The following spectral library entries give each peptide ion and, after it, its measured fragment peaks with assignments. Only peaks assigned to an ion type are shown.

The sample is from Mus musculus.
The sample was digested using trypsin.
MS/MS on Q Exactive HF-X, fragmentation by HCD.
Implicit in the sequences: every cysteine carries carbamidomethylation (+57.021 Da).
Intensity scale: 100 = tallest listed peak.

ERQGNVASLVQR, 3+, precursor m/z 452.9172
101.072:11 = immonium Q
102.055:17 = a1
158.093:5 = y1-NH3
175.120:28 = y1
258.145:7 = internal VAS
268.138:5 = b2-H2O
269.124:5 = b2-NH3
286.150:8 = b2
303.179:16 = y2
334.164:5 = b6-NH3²⁺
342.676:9 = b6²⁺
402.246:37 = y3
447.236:11 = precursor-NH3³⁺
471.237:9 = b4
515.331:19 = y4
567.262:6 = b5-H2O
585.274:51 = b5
602.363:100 = y5
655.384:9 = y6-H2O
656.349:20 = a6
673.401:32 = y6
684.340:33 = b6
755.380:9 = b7
824.396:5 = b8-H2O
Confidence: very high

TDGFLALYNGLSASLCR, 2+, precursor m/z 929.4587
120.081:23 = immonium F
136.076:10 = immonium Y
143.118:6 = internal GL-CO
171.114:6 = internal GL
175.119:12 = y1
177.103:4 = internal GF-CO
185.129:6 = internal LA
205.097:6 = internal GF
217.082:8 = b2
274.104:21 = b3
318.182:10 = internal GFL
320.126:13 = internal DGF
335.150:9 = y2
389.222:6 = internal GFLA
393.178:25 = a4
421.172:16 = b4
433.210:10 = internal DGFL
506.263:12 = a5
516.246:12 = b5-H2O
534.257:12 = b5
535.266:16 = y4
577.298:9 = a6
587.280:26 = b6-H2O
605.292:26 = b6
606.304:17 = y5
693.337:31 = y6
700.363:9 = b7-H2O
718.379:10 = b7
806.422:10 = y7
863.441:37 = y8
960.462:6 = y9-NH3
977.483:67 = y9
1123.514:6 = y10-NH3
1140.549:100 = y10
1253.633:60 = y11
1324.674:57 = y12
Confidence: very high

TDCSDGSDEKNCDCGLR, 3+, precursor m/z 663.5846
133.043:100 = immonium C(cam)
175.119:12 = y1
189.087:20 = a2
217.083:39 = b2
505.257:13 = y4
576.249:10 = y9²⁺
591.558:8 = y15³⁺
705.793:24 = y12²⁺
763.307:35 = y13²⁺
806.818:56 = y14²⁺
886.840:40 = y15²⁺
894.354:22 = y7
944.347:8 = y16²⁺
Confidence: very high

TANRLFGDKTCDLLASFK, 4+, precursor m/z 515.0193
120.081:100 = immonium F
129.103:88 = y1-H2O
130.086:33 = y1-NH3
145.097:85 = a2
147.113:64 = y1
155.082:8 = b2-H2O
173.093:27 = b2
294.181:30 = y2
381.214:30 = y3
397.223:9 = y7²⁺
434.241:9 = y4-H2O
443.235:12 = b4
452.251:94 = y4
502.269:10 = b9²⁺
556.322:19 = b5
565.337:47 = y5
628.993:62 = y16³⁺
652.672:72 = y17³⁺
677.837:18 = y12²⁺
681.324:10 = b12-H2O²⁺
690.323:32 = b12²⁺
793.447:17 = y7
953.475:18 = y8
1054.525:12 = y9
Confidence: very high